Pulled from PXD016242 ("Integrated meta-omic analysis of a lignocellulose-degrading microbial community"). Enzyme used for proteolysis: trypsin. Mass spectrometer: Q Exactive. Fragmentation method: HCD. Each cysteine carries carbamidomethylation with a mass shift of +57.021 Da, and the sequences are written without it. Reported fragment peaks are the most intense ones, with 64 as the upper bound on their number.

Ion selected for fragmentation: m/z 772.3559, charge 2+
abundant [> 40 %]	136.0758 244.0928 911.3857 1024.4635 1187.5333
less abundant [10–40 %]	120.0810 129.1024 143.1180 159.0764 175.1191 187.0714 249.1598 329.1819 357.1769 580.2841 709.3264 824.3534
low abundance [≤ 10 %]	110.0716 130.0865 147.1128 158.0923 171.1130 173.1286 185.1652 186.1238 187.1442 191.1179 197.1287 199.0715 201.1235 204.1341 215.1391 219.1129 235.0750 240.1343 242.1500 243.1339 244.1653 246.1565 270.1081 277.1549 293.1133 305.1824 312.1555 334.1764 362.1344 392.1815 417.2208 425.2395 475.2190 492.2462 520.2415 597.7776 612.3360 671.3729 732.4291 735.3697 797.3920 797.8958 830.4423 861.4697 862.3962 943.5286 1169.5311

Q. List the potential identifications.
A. DAGLYLSDEYGNAR
Chance of being right: 99%

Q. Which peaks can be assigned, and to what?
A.
* 136.0758 = immonium Y
* 143.1180 = int. GL-CO
* 158.0923 = y1-NH3
* 159.0764 = a2
* 171.1130 = int. GL
* 173.1286 = int. LS-CO
* 175.1191 = y1
* 187.0714 = b2
* 201.1235 = int. LS
* 242.1500 = int. AGL
* 244.0928 = b3
* 246.1565 = y2
* 249.1598 = int. LY-CO
* 277.1549 = int. LY
* 293.1133 = int. EY
* 329.1819 = a4
* 334.1764 = int. GLY
* 357.1769 = b4
* 417.2208 = y4
* 492.2462 = a5
* 520.2415 = b5
* 580.2841 = y5
* 709.3264 = y6
* 824.3534 = y7
* 911.3857 = y8
* 1024.4635 = y9
* 1169.5311 = y10-H2O
* 1187.5333 = y10

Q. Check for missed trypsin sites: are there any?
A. Missed cleavages: none.